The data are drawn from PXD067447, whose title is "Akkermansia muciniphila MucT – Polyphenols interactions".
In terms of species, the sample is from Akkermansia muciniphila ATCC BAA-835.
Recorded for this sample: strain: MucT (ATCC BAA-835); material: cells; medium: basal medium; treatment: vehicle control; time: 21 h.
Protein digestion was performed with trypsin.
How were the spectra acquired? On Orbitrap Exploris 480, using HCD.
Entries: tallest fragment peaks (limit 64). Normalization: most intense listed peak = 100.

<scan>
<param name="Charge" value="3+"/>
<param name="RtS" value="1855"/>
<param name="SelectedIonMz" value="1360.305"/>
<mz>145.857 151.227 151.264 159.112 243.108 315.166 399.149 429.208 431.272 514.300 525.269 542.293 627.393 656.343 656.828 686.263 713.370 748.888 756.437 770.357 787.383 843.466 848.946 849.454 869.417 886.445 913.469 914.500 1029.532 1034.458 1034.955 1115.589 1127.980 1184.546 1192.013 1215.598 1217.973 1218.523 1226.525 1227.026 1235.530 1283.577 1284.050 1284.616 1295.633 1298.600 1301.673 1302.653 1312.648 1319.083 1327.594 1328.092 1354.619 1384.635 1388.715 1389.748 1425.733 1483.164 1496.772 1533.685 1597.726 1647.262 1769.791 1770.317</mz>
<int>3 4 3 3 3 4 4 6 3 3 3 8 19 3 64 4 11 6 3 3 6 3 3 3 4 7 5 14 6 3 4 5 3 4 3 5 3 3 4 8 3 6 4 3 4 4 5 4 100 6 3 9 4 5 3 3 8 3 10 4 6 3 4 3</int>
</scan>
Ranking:
1) SVQNLNMVKTWSSCSSGEEADESIAIPGEDASEPVQRK [very high, 99%]
Backbone bonds with an ion: 21 of 37; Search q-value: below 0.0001; Protein match: Uncharacterized protein (Amuc_0513, B2UNY1); Protein's organism: Akkermansia muciniphila; Precursor neutral mass: 4077.893 Da
Ion assignments: 159.112 = a2 | 243.108 = internal QN | 315.166 = b3 | 399.149 = internal PGED | 429.208 = b4 | 431.272 = y3 | 514.300 = a5 | 525.269 = b5-NH3 | 542.293 = b5 | 627.393 = y5 | 656.828 = y12++ | 713.370 = y13++ | 748.888 = y14++ | 756.437 = y6 | 770.357 = b7-NH3 | 787.383 = b7 | 843.466 = y7 | 848.946 = y16++ | 849.454 = y16++ M+1 | 869.417 = b8-NH3 | 886.445 = b8 | 913.469 = y17++ | 914.500 = y8 | 1029.532 = y9 | 1034.458 = b19++ | 1034.955 = b19++ M+1 | 1115.589 = b10 | 1192.013 = b22++ | 1215.598 = y11 | 1226.525 = b23-H2O++ | 1227.026 = b23-H2O++ M+1 | 1235.530 = b23++ | 1295.633 = y12-NH3 | 1301.673 = b11 | 1312.648 = y12 | 1319.083 = b25-NH3++ | 1327.594 = b25++ | 1328.092 = b25++ M+1 | 1354.619 = parent-NH3+++ | 1425.733 = y13 | 1496.772 = y14